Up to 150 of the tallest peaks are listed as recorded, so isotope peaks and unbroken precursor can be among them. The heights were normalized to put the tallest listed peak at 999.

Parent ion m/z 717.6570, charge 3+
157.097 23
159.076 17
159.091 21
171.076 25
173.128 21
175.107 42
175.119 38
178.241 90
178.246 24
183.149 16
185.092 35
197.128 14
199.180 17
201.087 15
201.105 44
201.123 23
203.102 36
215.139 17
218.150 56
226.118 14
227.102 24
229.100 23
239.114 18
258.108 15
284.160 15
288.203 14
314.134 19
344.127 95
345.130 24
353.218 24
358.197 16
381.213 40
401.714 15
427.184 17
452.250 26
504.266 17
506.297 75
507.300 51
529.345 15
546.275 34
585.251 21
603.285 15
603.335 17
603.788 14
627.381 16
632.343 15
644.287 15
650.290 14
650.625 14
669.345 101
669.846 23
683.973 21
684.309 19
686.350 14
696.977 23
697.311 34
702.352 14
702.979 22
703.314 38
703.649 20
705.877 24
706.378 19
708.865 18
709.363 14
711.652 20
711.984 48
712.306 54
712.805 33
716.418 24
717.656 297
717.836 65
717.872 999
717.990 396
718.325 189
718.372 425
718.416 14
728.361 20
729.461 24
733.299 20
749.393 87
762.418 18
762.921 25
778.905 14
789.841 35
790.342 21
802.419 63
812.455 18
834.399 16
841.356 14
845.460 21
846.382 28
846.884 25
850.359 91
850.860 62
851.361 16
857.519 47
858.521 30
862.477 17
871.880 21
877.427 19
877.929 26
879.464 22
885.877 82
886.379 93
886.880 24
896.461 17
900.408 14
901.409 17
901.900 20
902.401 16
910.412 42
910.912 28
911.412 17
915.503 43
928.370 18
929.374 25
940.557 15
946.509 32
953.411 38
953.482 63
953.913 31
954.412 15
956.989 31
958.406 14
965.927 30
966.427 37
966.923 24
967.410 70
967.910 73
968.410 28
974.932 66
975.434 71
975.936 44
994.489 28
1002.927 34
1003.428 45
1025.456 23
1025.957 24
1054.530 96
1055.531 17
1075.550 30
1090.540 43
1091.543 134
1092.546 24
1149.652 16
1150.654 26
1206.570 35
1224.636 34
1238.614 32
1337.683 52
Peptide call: TTEQLIEAVNNGDFEAYAK plus a calcium ion in place of two protons (+37.947 Da), site not determined
Chance of being right: 90%
Close rivals: nothing close
From protein: Calcium/calmodulin-dependent protein kinase type II subunit beta (CAMK2B, Q13554) | Position in protein: 541-559 | Organism: Homo sapiens
Peaks accounted for:
175.107,a2
185.092,b2-H2O
201.123,y2-NH3
203.102,b2
218.150,y2
314.134,b3-H2O
381.213,y3
452.250,y4
650.290,y17 3+
650.625,y17 3+ isotope
669.345,b6-NH3
683.973,y18 3+
684.309,y18 3+ isotope
711.652,parent-H2O 3+
711.984,parent-NH3 3+
717.656,parent 3+
717.990,parent 3+ isotope
718.325,parent 3+ 2nd isotope
728.361,y6
733.299,y13 2+
789.841,y14 2+
790.342,y14 2+ isotope
846.382,y15 2+
846.884,y15 2+ isotope
900.408,y8
901.409,y16-H2O 2+
901.900,y16-NH3 2+
902.401,y16-NH3 2+ isotope
910.412,y16 2+
910.912,y16 2+ isotope
911.412,y16 2+ 2nd isotope
965.927,y17-H2O 2+
966.427,y17-H2O 2+ isotope
966.923,y17-H2O 2+ 2nd isotope
974.932,y17 2+
975.434,y17 2+ isotope
975.936,y17 2+ 2nd isotope
1025.456,y18 2+
1025.957,y18 2+ isotope

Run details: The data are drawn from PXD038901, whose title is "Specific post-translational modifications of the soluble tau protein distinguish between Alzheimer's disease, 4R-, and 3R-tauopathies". The sample comes from Homo sapiens. Digested with trypsin. Mass spectrometer Orbitrap Fusion Lumos, fragmentation HCD.